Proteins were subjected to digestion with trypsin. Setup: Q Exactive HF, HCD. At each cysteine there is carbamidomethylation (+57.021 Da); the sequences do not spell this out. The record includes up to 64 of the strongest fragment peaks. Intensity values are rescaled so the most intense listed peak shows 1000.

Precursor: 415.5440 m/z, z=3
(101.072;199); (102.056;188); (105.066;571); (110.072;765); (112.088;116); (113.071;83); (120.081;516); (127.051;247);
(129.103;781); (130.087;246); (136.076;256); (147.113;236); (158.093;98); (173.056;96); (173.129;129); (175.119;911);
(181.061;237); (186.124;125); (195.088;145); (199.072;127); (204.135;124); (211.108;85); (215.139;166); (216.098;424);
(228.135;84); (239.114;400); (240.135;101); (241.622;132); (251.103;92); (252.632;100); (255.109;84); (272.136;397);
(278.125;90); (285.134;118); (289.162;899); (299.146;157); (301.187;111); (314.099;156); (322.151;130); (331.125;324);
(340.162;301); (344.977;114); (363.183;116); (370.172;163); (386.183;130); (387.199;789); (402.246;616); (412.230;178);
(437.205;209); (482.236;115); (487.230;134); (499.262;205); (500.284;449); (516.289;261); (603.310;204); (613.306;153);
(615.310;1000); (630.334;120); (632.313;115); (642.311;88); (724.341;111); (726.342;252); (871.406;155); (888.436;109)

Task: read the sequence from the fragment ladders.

The precursor appears at m/z 415.5440 with charge 3+; its neutral mass is 1243.610 Da.

In the y series, reading runs from the C-terminus and begins at water plus a proton (19.018):
y1 175.119: +156.101 = R
y2 289.162: +114.043 = N
y3 402.246: +113.084 = L/I
y4 516.289: +114.043 = N
y5 630.334: +114.045 = N
From the end of the y ladder to the whole peptide (MH+): 614.28 = a gap, left open

b series, read from the N-terminus, beginning at a proton (1.007):
b? 340.162: +339.155 = a gap, left open
b? 487.230: +147.068 = F

The complement of y 630.334 lies 128.06 from b 487.230: Q

These singly charged ions give only part of the sequence: [339.155]FQNNLNR. Each L may be isoleucine.

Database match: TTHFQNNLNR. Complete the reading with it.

Gap 339.155 -> TTH (339.154)
Calculated mass 1243.606 Da; observed 1243.610 Da.

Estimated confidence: 0.99
Peak labels: Q immonium at 101.072, H immonium at 110.072, R-NH3 immonium at 112.088, F immonium at 120.081, y1-NH3 at 158.093, y1 at 175.119, y2-NH3 at 272.136, y2 at 289.162, b5-H2O++ at 299.146, b3-H2O at 322.151, b3 at 340.162, internal THF at 386.183, y3 at 402.246, b4 at 487.230, y4-NH3 at 499.262, y4 at 516.289, y5-NH3 at 613.306, y5 at 630.334, y7-NH3 at 888.436